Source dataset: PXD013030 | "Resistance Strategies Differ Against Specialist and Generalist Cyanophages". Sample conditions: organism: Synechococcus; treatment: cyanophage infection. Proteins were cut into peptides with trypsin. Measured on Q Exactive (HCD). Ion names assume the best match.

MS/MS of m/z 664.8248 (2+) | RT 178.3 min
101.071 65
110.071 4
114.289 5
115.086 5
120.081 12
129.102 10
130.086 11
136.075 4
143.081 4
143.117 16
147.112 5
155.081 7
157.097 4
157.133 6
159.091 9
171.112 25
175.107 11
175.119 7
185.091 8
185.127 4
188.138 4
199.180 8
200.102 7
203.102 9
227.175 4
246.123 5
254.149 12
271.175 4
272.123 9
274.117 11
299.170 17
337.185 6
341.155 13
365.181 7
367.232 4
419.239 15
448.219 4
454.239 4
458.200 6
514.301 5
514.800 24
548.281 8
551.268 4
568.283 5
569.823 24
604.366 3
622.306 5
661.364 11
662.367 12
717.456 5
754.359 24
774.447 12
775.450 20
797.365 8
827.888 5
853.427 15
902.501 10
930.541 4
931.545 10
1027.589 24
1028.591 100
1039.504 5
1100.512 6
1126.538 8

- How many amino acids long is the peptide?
  The peptide has 11 residues.

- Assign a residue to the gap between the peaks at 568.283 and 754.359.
  The gap equals 186.076 and corresponds to tryptophan (W), which has a residue mass of 186.079.

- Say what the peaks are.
  imm(H) (110.071) | imm(W) (159.091) | a2 (175.107) | b2-18 (185.091) | b2 (203.102) | b3-18 (272.123) | y3 (341.155) | y4 (454.239) | b4-18 (458.200) | y5 (568.283) | y6 (754.359) | y7 (853.427) | y8 (1039.504) | y9 (1126.538)

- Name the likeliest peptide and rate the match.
  TTSWVWNLHAN
ID confidence: near certain, 99%
Competing matches: none in contention

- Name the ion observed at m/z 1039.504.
  m/z 1039.504: y8, the last 8 residues (WVWNLHAN), charge 1+.